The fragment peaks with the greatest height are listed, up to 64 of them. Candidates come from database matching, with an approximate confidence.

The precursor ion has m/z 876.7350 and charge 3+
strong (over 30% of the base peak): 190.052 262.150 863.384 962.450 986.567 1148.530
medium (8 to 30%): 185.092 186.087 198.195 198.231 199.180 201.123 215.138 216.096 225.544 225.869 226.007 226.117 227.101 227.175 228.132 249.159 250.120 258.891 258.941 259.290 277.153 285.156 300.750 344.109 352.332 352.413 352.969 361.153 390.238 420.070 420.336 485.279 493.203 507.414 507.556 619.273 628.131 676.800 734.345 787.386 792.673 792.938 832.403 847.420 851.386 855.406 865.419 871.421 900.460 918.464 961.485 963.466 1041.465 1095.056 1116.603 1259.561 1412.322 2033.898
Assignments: y2 +CK at 250.120, y4 +NE at 493.203, y6 +QL at 734.345, y7 +E at 863.384, y8 +V at 962.450, y9 +W at 1148.530, b1 +[+42.0106]-M[+15.9949] at 190.052, b11^2 at 676.800, y3-18 at 361.153, y10-17 at 1259.561
Best match: [+42.0106]-M[+15.9949]DDKAFTKELDQWVEQLNECK (0.90)
Elemental formula: C113H174N28O40S2
Monoisotopic mass: 2627.1884 Da
Matched intensity: 22%
Bonds covered: 8 of 20
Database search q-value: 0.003
Protein match: Serine/threonine-protein phosphatase 2A catalytic subunit beta isoform (PPP2CB, P62714)
Position in protein: 1-21
Organism: Homo sapiens
Neutral mass: 2627.183 Da
Order not fixed by the main ion series: D2-D11, Q16-L17, N18-E19, C20-K21

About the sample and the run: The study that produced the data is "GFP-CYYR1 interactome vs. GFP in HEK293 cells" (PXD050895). In terms of species, the sample is from Homo sapiens. The proteins were cleaved with trypsin. Acquisition: HCD on Q Exactive HF-X.